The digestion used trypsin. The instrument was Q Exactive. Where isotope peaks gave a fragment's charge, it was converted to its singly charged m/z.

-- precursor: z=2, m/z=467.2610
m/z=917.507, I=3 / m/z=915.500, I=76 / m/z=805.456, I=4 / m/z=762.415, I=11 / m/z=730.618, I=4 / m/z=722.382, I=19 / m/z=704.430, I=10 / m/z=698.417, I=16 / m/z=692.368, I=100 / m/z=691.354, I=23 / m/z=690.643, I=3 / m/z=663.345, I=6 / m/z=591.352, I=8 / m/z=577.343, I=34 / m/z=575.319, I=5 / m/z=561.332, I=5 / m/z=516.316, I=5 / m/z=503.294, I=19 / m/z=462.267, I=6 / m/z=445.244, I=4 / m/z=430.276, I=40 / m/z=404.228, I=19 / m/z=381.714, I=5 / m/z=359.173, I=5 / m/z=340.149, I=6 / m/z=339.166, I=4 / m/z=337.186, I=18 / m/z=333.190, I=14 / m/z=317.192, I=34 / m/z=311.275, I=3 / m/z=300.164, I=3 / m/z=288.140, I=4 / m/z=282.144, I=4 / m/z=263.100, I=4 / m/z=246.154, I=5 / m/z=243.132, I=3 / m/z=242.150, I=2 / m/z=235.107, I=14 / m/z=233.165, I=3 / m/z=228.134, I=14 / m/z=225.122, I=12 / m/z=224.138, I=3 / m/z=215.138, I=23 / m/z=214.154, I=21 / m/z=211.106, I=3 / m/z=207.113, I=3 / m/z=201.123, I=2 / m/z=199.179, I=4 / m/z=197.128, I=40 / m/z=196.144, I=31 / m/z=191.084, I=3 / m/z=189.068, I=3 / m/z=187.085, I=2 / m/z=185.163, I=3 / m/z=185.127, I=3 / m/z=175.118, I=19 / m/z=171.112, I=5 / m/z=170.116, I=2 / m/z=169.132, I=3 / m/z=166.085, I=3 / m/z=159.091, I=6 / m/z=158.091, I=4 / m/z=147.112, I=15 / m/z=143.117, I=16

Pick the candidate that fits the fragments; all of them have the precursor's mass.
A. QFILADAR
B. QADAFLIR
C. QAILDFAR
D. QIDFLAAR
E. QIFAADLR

The answer is D.

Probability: 99%
Interpreted peaks: 158.091 y1-NH3, 175.118 y1, 214.154 a2, 224.138 b2-H2O, 225.122 b2-NH3, 242.150 b2, 246.154 y2, 300.164 y3-NH3, 317.192 y3, 339.166 b3-H2O, 340.149 b3-NH3, 430.276 y4, 577.343 y5, 692.368 y6, 805.456 y7